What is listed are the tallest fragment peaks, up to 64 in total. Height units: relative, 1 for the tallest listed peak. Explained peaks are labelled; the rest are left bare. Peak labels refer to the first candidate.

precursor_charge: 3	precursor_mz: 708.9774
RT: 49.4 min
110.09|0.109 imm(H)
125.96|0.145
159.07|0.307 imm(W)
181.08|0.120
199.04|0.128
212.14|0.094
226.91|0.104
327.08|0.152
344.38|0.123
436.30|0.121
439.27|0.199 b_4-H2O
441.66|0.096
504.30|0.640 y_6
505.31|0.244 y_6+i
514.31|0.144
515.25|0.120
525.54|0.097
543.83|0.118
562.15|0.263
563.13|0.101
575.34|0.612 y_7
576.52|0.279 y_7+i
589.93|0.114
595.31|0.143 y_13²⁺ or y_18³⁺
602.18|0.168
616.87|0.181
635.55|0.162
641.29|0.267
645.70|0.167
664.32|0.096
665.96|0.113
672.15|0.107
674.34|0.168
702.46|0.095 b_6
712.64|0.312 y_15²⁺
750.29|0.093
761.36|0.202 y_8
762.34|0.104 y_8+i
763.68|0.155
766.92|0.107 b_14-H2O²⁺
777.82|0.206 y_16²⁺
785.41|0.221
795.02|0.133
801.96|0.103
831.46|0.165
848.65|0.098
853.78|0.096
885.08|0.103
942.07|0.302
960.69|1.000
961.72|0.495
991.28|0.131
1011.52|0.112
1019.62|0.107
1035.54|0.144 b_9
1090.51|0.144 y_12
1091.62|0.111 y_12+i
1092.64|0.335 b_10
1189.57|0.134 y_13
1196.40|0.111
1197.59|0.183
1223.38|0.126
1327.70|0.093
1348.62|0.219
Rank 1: EDPDNMPHVGGNTWAGGTGGR (confidence 90%)
PTMs: none; Chemical formula: C87H129N29O32S; Calculated monoisotopic mass: 2123.9079 Da; Error: +1.2 ppm; Explained intensity: 37%; Bond coverage: 8 of 20; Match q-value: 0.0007; Taxon: Homo sapiens; Stretches of unproven order: E1-N5, P7-H8, G11-T13, G16-R21

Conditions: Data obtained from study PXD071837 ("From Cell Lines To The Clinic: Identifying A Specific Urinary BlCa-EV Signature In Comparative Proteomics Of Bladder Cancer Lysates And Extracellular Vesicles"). This one is from Homo sapiens. Protease used: trypsin. Instrument and fragmentation method: Orbitrap Eclipse, HCD. MS2 resolution: low (0.5 m/z tolerance).